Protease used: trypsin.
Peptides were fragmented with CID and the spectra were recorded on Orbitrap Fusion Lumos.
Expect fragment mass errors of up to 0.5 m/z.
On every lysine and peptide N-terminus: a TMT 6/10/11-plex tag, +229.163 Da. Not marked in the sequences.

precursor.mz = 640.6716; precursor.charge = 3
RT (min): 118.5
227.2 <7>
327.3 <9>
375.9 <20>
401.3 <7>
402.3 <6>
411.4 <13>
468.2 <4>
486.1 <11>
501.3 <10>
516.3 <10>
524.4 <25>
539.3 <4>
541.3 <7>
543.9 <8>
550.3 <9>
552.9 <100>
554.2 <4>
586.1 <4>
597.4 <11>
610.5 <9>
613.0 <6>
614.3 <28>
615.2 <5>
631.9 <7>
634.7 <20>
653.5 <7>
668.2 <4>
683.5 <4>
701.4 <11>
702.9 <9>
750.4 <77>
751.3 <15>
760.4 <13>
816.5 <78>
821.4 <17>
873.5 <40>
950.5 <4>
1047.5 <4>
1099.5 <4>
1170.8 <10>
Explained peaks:
- y3+ +ILR, 401.3
- y4+ +D, 516.3
- y5+ +H, 653.5
- y5++, 327.3
- y6+ +P, 750.4
- y6++, 375.9
- y7+ +A, 821.4
- y7++, 411.4
- y8+ +E, 950.5
- y9+ +P, 1047.5
- y9++, 524.4
- y10++ +G, 552.9
- y11++ +D, 610.5
- b3+ +GDV, 501.3
- b4+ +I, 614.3
- b5+ +S, 701.4
- b6+ +D, 816.5
- b8++ +GP, 486.1
- b9+ +E, 1099.5
- b9++, 550.3
- b10++ +A, 586.1
- b12++ +PH, 702.9
- y10-H2O++, 543.9
- b4-NH3+, 597.4
- b5-H2O+, 683.5
- b9-H2O++, 541.3
- b13++ or y14++, 760.4
- b7+ or b15++, 873.5
- b4+ isotope, 615.2
- y6+ isotope, 751.3
Top hit: GDVISDGPEAPHDILR [0.99]
Modifications: only the fixed ones
Molecular formula: C80[13C]4H135N22[15N]O28
Theoretical neutral mass: 1918.9951 Da
Matched intensity: 89%
Cleavages seen: 11 of 15
Residues the ladder does not order: G1-V3, I14-R16